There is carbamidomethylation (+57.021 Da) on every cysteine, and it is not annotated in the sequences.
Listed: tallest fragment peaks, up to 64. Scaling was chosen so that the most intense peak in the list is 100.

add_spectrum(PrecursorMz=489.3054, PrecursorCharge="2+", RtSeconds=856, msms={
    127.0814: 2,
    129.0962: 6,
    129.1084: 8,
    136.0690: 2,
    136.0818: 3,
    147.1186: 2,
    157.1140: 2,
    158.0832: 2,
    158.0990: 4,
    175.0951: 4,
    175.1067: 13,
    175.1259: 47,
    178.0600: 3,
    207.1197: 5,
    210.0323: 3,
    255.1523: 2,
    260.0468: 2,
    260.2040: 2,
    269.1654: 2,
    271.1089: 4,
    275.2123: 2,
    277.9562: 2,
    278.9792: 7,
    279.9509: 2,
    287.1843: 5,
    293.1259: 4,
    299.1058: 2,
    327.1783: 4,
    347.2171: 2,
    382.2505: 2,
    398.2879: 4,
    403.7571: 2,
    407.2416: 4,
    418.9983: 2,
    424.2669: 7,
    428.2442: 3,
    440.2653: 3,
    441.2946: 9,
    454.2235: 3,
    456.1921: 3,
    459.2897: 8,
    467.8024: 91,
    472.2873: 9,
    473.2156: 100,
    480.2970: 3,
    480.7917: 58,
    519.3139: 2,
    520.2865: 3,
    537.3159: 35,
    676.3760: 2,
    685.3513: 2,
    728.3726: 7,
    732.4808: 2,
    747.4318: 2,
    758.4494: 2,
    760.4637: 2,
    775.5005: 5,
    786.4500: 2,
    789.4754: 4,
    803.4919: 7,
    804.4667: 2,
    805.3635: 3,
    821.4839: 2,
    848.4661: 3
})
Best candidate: K[Carbamyl]LRPPPAR - low; alternatively [Carbamyl]-KLRPPPAR - very low
Precursor neutral mass: 976.596 Da
What each peak is (top candidate): 480.7917 precursor-NH3(2+), 537.3159 y(5), 441.2946 b(3), 803.4919 b(7), 424.2669 b(3)-NH3, 775.5005 a(7), 789.4754 y(7)-NH3, 480.2970 precursor-H2O(2+), 520.2865 y(5)-NH3, 440.2653 y(4), 786.4500 b(7)-NH3, 676.3760 y(6)-NH3, 269.1654 y(5)(2+), 403.7571 y(7)(2+), 347.2171 y(6)(2+)

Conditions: Species sampled: Homo sapiens. Sample details: material: conditioned medium; extract: GFP-trap immunoprecipitation after DTBP cross-linking. The proteins underwent trypsin digestion. Mass spectrometer: Q Exactive HF. Fragmentation method: HCD.